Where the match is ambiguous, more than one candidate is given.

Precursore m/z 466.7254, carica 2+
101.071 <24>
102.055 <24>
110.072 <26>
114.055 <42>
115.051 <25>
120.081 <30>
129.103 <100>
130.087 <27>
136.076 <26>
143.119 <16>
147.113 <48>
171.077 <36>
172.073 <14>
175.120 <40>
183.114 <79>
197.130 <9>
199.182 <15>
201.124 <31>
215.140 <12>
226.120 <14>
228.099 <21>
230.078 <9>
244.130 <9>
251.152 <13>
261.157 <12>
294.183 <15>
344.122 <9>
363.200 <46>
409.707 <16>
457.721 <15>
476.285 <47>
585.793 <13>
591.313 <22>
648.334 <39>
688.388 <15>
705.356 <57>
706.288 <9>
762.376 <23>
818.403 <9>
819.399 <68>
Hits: {"[+42.0106]-AGGGGDLSTR": "secure, 99%"}
Molecular formula: C36H61N13O16
Precursor mass error: +0.3 ppm
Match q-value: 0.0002
From protein: Nuclear autoantigen Sp-100 (SP100, P23497)
Protein positions: 2-11
Taxon: Homo sapiens
Precursor neutral mass: 931.436 Da
Order not shown by the fragments: S8-T9
Peak assignments: {"b1": 114.055, "internal GG": 115.051, "b2": 171.077, "internal GGG": 172.073, "y1": 175.120, "internal LS-18": 183.114, "internal LS": 201.124, "b3": 228.099, "internal GGD": 230.078, "y3": 363.200, "parent-18^2": 457.721, "y4": 476.285, "y5": 591.313, "y6": 648.334, "y7": 705.356, "y8": 762.376, "y9": 819.399}

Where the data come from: The biological material was derived from Homo sapiens. Sample conditions: strain: HSkMC; material: skeletal muscle cells; genotype: overexpression of Flag-tagged cFeimin; treatment: adenoviral infection; bait Flag-cFeimin; time: 48 h differentiation; extract: anti-Flag (DYKDDDK) agarose pull-down; fraction: gel region 50-75 kDa. The digesting enzyme was trypsin. Run on Orbitrap Fusion, fragmented with HCD.